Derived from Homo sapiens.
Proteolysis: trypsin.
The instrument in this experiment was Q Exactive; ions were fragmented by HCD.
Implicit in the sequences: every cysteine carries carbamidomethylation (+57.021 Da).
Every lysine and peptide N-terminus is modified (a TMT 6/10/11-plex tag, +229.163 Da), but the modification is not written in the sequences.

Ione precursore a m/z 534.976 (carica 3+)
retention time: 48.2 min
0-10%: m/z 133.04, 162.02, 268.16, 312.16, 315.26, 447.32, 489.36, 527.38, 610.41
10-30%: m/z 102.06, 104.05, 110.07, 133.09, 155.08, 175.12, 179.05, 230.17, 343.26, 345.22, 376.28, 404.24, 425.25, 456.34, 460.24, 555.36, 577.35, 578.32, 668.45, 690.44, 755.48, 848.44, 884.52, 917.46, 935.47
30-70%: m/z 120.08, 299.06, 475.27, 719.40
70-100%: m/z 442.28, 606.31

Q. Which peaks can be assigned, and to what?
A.
175.12: y1 +R
345.22: y3 +GI
442.28: y4 +P
555.36: y5 +L
668.45: y6 +L
755.48: y7 +S
884.52: y8 +E
404.24: b2 +SS
475.27: b3 +A
606.31: b4 +M
719.40: b5 +L
848.44: b6 +E
935.47: b7 +S
425.25: y4-17
917.46: b7-18
578.32: a4
155.08: int. PG
268.16: int. LPG
102.06: imm(E)
104.05: imm(M)
230.17: tag ion

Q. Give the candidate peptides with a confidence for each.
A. SSAMLESLLPGIR
Certainty: 99%
Also possible: nothing close